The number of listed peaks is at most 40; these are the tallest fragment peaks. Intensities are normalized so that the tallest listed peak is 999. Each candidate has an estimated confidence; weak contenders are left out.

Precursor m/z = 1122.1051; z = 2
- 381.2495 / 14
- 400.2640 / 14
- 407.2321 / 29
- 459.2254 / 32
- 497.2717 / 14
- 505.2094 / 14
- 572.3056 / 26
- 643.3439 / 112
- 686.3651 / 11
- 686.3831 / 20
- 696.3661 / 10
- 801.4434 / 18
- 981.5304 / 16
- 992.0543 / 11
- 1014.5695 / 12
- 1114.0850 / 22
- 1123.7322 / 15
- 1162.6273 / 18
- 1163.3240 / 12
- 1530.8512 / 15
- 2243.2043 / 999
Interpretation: DFPVLAAPAVTFGDITEVPKR
Chance of being right: 0.90
PTMs: none | Mass error: -1.8 ppm | Intensity explained: 85% | Backbone bonds with an ion: 6 of 20 | Cleavage: one end was not made by the enzyme
Ions assigned:
| m/z | ion |
|---|---|
| 400.2640 | y3+ |
| 459.2254 | b4+ |
| 572.3056 | b5+ |
| 643.3439 | b6+ |
| 696.3661 | b7-H2O+ |
| 981.5304 | b10+ |
| 1014.5695 | y9+ |
| 2243.2043 | p+ |

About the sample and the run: Sample: Flavobacterium johnsoniae. Conditions of this sample: medium: CYE medium. The proteins had been digested by trypsin. MS used: timsTOF Pro.